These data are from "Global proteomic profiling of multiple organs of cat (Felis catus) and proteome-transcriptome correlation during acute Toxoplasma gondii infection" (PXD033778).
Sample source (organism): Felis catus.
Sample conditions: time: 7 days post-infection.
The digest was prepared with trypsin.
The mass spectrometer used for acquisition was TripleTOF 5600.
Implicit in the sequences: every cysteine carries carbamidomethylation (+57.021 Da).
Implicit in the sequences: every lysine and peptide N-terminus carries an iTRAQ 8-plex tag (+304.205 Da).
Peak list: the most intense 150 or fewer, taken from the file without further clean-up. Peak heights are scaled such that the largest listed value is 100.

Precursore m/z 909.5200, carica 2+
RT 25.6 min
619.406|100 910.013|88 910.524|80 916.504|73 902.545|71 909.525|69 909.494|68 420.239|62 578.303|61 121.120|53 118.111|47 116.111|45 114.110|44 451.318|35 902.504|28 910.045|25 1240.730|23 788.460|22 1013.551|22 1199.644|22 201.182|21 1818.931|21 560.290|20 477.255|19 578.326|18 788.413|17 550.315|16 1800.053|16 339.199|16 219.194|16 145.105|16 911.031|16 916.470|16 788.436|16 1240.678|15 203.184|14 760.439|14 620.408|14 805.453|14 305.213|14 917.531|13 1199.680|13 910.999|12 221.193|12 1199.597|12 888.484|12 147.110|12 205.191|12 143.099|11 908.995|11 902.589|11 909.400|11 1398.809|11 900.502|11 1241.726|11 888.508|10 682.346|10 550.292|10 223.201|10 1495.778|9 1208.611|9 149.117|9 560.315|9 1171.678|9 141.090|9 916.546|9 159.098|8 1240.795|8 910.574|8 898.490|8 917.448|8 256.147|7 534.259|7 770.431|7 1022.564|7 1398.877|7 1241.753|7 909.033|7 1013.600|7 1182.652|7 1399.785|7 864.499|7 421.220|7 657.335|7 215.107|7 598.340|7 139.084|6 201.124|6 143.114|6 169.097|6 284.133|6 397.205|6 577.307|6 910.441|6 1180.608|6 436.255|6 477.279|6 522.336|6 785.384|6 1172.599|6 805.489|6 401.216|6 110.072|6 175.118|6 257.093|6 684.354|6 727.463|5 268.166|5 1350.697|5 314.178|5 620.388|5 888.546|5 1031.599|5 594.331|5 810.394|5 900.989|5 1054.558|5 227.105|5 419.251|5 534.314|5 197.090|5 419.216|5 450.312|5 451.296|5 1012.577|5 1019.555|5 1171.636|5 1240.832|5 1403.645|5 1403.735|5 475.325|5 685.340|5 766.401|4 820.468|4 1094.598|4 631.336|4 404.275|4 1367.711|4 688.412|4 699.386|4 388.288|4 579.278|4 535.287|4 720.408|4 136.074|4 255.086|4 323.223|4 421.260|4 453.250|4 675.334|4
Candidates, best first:
1) DGTPIQPWPAK | confident
Chemical formula: C70[13C]14H132N20[15N]2O22 | Matched intensity: 45% | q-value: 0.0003 | From protein: 2'-5' oligoadenylate synthase (OAS3, A0ABI7XW00) | Taxon: Felis catus | Measured neutral mass: 1817.025 Da | Order not fixed by the main ion series: P4-I5, P9-A10
Ions assigned: 114.110 is tag reporter | 116.111 is tag reporter | 118.111 is tag reporter | 121.120 is tag reporter | 169.097 is internal-PA | 305.213 is intact tag | 339.199 is internal-PIQ | 420.239 is b1 | 436.255 is internal-PIQP | 451.318 is y1 | 477.255 is b2 | 550.315 is a3 | 560.290 is b3-H2O | 578.303 is b3 | 619.406 is y3 | 620.408 is y3+i | 770.431 is b5-H2O | 788.436 is b5 | 788.460 is y4-NH3 | 805.489 is y4 | 888.508 is a6 | 898.490 is b6-H2O | 900.502 is p-H2O^2 | 902.545 is y5 | 909.525 is p^2 | 916.504 is b6 | 1013.551 is b7 | 1171.636 is a8 | 1199.644 is b8 | 1240.730 is y8 | 1241.726 is y8+i | 1350.697 is b10-NH3 | 1367.711 is b10 | 1398.809 is y10